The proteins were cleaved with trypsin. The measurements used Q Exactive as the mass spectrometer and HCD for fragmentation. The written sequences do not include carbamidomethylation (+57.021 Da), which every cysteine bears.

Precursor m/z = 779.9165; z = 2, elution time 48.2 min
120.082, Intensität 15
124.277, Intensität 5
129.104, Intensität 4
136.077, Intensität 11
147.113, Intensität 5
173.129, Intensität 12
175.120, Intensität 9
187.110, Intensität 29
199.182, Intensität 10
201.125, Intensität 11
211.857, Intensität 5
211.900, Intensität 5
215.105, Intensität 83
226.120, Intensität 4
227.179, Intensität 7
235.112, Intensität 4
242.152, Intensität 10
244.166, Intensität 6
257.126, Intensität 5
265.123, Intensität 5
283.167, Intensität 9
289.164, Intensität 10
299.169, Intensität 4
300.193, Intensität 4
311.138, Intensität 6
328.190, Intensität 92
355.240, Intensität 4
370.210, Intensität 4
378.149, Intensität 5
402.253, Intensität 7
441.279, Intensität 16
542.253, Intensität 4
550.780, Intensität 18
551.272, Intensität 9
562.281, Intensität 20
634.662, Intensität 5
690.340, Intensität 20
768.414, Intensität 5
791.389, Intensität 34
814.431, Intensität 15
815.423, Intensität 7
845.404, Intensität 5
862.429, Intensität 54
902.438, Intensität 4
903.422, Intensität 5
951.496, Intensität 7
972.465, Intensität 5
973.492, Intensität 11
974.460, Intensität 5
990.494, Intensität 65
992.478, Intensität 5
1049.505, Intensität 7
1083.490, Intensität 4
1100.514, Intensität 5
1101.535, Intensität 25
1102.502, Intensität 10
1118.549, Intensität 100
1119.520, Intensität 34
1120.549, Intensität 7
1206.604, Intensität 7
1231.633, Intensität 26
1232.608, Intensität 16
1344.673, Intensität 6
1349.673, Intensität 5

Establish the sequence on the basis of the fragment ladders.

Precursor neutral mass is 1557.818 Da (m/z 779.9165, charge state 2+).

y ladder as read from the C-terminus, with water plus a proton (19.018) as the base:
y1 175.120: +156.102 = R
y2 289.164: +114.044 = N
y3 402.253: +113.089 = L/I
y4 562.281: +160.028 = C(+57.02)
y5 690.340: +128.059 = Q
y6 791.389: +101.049 = T
y7 862.429: +71.040 = A
y8 990.494: +128.065 = Q
y9 1118.549: +128.055 = Q
y10 1231.633: +113.084 = L/I
The gap from the last y ion to the whole peptide (MH+) is 327.19, which corresponds to an open gap

b-ion series, N-terminus onward, starting at 1.007 (a proton):
b2 215.105: +214.098 = possibly D + V
b3 328.190: +113.085 = L/I
b4 441.279: +113.089 = L/I

These steps get as far as [214.098 Da]LLQQATQCLNR, leaving the gaps open. I and L are not distinguished.

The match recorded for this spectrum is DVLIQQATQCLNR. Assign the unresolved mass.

DV weighs 214.095, for the gap of 214.098.
The peptide's calculated mass is 1557.793 Da.

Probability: 99%
Interpreted peaks:
- 175.120: y1
- 289.164: y2
- 402.253: y3
- 562.281: y4
- 690.340: y5
- 791.389: y6
- 862.429: y7
- 990.494: y8
- 1118.549: y9
- 1231.633: y10
- 215.105: b2
- 328.190: b3
- 441.279: b4
- 845.404: y7-NH3
- 972.465: y8-H2O
- 1101.535: y9-NH3
- 550.780: y9-H2O²⁺
- 551.272: y9-NH3²⁺
- 187.110: a2
- 300.193: a3
- 199.182: LI-CO internal
- 227.179: LI internal
- 242.152: IQ internal
- 257.126: QQ internal
- 355.240: LIQ internal
- 370.210: IQQ internal